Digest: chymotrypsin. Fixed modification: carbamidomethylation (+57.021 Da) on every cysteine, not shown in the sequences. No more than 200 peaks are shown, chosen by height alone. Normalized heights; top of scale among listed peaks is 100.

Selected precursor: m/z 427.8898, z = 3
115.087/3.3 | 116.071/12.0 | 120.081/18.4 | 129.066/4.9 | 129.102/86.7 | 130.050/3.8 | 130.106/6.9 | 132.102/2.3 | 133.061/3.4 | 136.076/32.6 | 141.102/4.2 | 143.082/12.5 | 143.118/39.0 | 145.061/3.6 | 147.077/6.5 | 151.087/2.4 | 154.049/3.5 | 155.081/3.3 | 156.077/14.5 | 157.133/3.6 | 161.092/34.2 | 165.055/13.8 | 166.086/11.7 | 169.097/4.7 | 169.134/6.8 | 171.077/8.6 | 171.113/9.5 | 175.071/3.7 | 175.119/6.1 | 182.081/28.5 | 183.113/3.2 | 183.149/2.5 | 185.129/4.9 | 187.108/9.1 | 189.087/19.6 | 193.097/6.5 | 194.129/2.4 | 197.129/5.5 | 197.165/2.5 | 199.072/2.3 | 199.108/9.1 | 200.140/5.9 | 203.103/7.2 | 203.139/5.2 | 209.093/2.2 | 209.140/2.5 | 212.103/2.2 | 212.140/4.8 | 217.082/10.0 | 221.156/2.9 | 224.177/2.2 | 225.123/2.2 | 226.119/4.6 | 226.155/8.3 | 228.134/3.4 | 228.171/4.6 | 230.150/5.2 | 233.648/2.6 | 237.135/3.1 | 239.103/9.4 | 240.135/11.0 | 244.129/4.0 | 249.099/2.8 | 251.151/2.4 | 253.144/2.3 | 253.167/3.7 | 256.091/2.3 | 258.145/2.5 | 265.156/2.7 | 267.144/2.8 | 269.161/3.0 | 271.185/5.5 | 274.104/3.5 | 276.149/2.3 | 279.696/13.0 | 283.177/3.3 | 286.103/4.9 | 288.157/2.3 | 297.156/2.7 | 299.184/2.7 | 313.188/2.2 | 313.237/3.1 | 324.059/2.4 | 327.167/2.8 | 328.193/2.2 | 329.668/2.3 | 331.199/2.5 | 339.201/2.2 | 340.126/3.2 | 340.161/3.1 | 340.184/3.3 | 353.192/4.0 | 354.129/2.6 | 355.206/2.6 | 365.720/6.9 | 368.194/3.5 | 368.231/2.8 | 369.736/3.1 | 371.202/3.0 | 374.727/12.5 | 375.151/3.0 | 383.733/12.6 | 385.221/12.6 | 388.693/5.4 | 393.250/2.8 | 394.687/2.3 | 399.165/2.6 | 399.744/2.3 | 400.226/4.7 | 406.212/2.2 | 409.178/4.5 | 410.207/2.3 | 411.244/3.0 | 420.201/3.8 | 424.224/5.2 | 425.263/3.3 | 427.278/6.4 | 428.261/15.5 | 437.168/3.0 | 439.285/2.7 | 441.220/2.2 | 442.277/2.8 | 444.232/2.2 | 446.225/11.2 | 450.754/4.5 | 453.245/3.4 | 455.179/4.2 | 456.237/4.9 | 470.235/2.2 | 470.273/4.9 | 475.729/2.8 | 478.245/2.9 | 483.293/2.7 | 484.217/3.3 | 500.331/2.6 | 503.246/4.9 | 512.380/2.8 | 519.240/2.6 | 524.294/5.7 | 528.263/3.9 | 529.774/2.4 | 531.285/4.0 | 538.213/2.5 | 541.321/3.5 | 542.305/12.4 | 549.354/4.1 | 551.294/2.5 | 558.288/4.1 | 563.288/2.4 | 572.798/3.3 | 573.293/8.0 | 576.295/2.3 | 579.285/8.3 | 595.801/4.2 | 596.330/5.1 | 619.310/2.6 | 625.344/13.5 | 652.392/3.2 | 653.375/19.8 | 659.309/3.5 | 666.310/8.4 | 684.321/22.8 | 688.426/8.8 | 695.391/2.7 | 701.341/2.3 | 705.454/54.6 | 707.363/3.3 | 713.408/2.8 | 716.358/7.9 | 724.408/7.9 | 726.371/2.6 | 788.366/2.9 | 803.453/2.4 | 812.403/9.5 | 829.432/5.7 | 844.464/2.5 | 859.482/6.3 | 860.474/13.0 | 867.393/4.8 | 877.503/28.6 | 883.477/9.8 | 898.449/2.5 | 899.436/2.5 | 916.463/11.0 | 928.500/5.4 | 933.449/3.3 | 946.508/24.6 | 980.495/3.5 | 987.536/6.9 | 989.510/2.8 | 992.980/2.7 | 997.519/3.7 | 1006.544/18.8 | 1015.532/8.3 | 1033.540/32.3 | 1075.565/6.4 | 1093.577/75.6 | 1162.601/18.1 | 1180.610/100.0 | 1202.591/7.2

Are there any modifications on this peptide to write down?
None.

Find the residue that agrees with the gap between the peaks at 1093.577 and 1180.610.
The separation is 87.033, consistent with serine (S) at residue mass 87.032.

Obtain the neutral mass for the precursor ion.
1280.648 Da; that is (m/z − 1.00728) times 3.

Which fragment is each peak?
166.09 y1 +F, 265.16 y2 +V, 393.25 y3 +K, 197.13 y3²⁺, 549.35 y4 +R, 705.45 y5 +R, 877.50 y7 +GD, 1006.54 y8 +E, 1093.58 y9 +S, 1180.61 y10 +S, 189.09 b2 +TS, 688.43 y5-NH3, 803.45 y6-NH3, 860.47 y7-NH3, 989.51 y8-NH3, 1075.57 y9-H2O, 1162.60 y10-H2O, 171.08 b2-H2O, 161.09 a2, 256.09 int(SEG-H2O), 274.10 int(SEG), 120.08 F immonium

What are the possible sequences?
{"TSSEGDRRKVF": "firm"}

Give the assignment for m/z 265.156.
The peak at m/z 265.156 is y2: the last 2 residues (VF), charge 1+.

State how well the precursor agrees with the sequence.
Theory gives m/z 427.8897; the error is then +0.2 ppm.

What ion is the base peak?
The identity of the m/z 1180.610 peak is y10: the last 10 residues (SSEGDRRKVF), charge 1+.